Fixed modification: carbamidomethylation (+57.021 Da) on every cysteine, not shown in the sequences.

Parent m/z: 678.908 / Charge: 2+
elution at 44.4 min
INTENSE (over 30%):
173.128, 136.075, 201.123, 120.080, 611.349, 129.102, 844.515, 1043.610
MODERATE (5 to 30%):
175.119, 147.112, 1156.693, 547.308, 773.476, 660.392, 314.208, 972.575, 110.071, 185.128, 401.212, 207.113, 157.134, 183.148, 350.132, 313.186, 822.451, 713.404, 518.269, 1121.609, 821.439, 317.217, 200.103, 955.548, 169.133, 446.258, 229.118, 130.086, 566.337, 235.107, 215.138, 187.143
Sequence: TVLAQAIITEGLK
Chance of being right: 0.99
PTMs: none
Molecular formula: C61H109N15O19
Intensity explained: 58%
Cleavages seen: 10 of 12
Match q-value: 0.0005
Cleavage: one end was not made by the enzyme
Residues whose order the peaks leave open: T1-V2, G11-L12
Identified fragments:
y1-18: 129.102
y1-17: 130.086
y1: 147.112
internal LA-28: 157.134
a2: 173.128
internal LA: 185.128
internal IT-28: 187.143
internal AQ: 200.103
b2: 201.123
internal IT: 215.138
internal LAQ: 313.186
b3: 314.208
y3: 317.217
y4: 446.258
y5: 547.308
y6: 660.392
y7: 773.476
y8: 844.515
y9-17: 955.548
y9: 972.575
y10: 1043.610
y11: 1156.693

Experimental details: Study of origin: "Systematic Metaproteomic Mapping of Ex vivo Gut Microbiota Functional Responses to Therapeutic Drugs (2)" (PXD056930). Experimental condition: organism: human gut metagenome; material: feces (ex vivo cultured gut microbiota). Proteolysis: trypsin. The instrument was Orbitrap Exploris 480, and the fragmentation method was HCD.